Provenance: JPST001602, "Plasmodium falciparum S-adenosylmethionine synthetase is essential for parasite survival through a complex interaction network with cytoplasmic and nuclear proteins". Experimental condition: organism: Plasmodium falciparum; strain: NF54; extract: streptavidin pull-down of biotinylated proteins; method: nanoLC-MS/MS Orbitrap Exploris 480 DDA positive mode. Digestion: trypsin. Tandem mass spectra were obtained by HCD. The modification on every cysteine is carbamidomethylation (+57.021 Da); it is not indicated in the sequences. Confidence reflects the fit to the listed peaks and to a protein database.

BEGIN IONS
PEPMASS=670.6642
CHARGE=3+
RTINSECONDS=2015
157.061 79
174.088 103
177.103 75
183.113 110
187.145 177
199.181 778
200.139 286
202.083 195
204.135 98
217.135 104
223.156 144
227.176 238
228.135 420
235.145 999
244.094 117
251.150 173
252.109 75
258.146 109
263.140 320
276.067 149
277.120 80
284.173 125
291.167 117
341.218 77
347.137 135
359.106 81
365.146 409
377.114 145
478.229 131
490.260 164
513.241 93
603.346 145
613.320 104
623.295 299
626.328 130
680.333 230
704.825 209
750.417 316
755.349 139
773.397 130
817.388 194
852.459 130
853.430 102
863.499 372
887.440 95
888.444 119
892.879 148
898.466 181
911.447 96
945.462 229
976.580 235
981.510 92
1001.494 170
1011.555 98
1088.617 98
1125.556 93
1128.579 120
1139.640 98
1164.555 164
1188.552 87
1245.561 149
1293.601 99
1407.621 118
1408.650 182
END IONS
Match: YVLNINEYNNFLDNHK (0.99)
Modifications: none
Molecular formula: C91H132N24O28
Monoisotopic mass: 2008.9643 Da
Intensity explained: 25%
Measured neutral mass: 2008.971 Da
Order not fixed by the main ion series: Y1-V2, L3-N4, D13-N14, H15-K16
Fragment ions:
* 235.15 = a2
* 263.14 = b2
* 284.17 = y2
* 341.22 = internal LNI
* 490.26 = b4
* 513.24 = y4
* 603.35 = b5
* 626.33 = y5
* 773.40 = y6
* 887.44 = y7
* 1001.49 = y8
* 1164.56 = y9
* 1293.60 = y10
* 1407.62 = y11
Looks chimeric with: IICDTYGGWGAHGGGAFSGK, 3+, precursor 670.98. Ions: y2 204.14, b2 227.18, y3 291.17, y11 945.46, y13 1188.55, y15 1408.65